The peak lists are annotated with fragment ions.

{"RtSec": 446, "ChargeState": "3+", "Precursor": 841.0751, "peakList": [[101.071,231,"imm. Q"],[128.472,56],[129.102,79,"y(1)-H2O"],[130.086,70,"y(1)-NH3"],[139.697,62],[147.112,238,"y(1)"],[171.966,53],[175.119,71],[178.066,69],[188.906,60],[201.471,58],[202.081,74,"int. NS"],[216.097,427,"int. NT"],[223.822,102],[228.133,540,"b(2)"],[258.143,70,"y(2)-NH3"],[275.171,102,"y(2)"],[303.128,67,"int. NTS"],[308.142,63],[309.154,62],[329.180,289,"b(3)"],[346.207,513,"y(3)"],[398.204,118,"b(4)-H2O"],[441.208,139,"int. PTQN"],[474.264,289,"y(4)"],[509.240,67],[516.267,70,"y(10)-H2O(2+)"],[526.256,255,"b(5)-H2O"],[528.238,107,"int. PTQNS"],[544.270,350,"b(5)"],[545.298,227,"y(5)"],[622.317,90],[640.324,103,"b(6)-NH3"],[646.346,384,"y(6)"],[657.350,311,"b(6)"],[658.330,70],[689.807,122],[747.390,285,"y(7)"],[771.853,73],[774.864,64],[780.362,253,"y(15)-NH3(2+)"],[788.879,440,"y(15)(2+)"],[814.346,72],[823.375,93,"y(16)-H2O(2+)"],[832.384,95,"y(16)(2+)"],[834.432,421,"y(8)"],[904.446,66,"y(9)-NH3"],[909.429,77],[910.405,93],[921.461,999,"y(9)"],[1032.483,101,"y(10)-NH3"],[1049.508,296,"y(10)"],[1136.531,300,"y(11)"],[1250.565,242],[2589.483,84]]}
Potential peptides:
* INTSQINSSPTQNSQSSTTAQAQK: 99%
Calculated monoisotopic mass: 2520.2052 Da; Cleavages seen: 17 of 23; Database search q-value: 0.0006; Source protein: J domain-containing protein (dnajc13, Q54LZ3); Location: 1873-1896; Taxon: Dictyostelium discoideum

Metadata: The study's record names Dictyostelium discoideum and Salmonella enterica subsp. enterica serovar Typhimurium str. 14028S. Recorded for this sample: fraction: gel slice 2. Proteins were proteolysed with trypsin. These are HCD spectra acquired on Q Exactive.